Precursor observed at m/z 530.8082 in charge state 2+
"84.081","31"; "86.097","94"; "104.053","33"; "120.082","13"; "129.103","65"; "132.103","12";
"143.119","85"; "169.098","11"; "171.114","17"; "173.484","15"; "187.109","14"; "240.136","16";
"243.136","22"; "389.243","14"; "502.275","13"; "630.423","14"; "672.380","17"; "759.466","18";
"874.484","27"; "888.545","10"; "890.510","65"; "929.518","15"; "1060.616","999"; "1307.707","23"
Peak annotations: y1 at 132.103 | y3 at 389.243 | y5 at 630.423 | y6 at 759.466 | y7 at 890.510 | b2 at 171.114 | b6 at 672.380 | b8 at 929.518 | y2-H2O at 243.136 | a2 at 143.119 | parent at 1060.616 | LMEK internal at 502.275 | immonium K-NH3 at 84.081 | immonium L/I at 86.097 | immonium M at 104.053
Interpretation: GLMEKIKEL (near certain)
Elemental formula: C47H85N11O14S; Calculated monoisotopic mass: 1059.5998 Da; Precursor mass error: +1.9 ppm; Explained intensity: 88%; Bond coverage: 5 of 8; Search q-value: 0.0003; Protein match: Palmitoyl thioesterase CPT1C (CPT1C, Q8TCG5); Stretches of unproven order: G1-L2, K5-I6, K7-E8

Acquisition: The sample was obtained from Homo sapiens. Sample conditions: run type: fraction series; strain: SK-N-MC expressing HLA-A*02:01; material: cells; health: Ewing sarcoma; treatment: untreated; extract: HLA class I peptides (bb7.2 immunoprecipitation); fraction: 5. Digestion: none; peptides measured without protease treatment. Instrument of acquisition: Orbitrap Fusion.